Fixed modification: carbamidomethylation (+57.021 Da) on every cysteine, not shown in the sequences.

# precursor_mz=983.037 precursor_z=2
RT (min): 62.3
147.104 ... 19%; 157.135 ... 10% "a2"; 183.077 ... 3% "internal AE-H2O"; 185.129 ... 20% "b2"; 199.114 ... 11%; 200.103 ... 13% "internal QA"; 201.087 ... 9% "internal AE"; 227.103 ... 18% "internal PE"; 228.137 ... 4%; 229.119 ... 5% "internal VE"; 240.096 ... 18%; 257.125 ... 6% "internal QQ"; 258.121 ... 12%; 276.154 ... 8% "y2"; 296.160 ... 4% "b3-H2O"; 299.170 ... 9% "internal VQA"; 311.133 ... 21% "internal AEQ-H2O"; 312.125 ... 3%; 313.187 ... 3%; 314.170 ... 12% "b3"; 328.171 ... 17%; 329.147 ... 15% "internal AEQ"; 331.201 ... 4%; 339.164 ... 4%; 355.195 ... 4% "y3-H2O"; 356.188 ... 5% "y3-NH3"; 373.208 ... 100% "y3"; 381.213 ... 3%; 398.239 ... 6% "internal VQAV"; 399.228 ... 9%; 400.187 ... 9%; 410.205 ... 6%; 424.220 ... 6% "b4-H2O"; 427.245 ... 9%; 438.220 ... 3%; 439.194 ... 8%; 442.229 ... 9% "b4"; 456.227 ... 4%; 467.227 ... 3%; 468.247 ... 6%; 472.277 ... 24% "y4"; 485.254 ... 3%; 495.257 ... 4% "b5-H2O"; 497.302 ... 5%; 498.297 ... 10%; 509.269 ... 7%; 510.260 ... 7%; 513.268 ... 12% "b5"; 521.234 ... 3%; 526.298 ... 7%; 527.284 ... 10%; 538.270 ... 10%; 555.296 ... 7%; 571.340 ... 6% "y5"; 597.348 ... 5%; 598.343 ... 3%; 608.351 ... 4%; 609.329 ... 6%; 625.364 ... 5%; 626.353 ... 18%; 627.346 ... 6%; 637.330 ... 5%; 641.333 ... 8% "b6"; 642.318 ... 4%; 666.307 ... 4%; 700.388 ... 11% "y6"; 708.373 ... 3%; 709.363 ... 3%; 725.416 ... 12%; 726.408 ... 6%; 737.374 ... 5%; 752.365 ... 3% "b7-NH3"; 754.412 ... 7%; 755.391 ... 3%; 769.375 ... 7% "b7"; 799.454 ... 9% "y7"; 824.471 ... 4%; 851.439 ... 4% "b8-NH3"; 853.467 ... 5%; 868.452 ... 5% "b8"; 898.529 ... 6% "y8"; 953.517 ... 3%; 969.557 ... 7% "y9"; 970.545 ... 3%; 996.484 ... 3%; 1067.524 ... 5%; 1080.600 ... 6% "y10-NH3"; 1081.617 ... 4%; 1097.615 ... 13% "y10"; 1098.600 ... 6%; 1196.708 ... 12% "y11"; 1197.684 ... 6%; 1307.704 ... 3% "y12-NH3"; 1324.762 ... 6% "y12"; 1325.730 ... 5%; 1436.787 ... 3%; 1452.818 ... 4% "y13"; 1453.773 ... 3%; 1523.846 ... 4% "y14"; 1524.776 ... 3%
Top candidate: LAEQAQQVQAVVEVVPEK
Estimated confidence: 99%
Modifications: none; Theoretical neutral mass: 1964.0579 Da; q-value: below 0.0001; Protein match: Translation initiation factor IF-2 (infB, Q97S57); Precursor neutral mass: 1964.059 Da

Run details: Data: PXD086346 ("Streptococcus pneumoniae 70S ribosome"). Biological source: Streptococcus pneumoniae TIGR4. Sample details: strain: TIGR4; material: purified 70S ribosome; extract: in-gel trypsin digest, three gel slices. enzyme=trypsin. The data come from Q Exactive HF.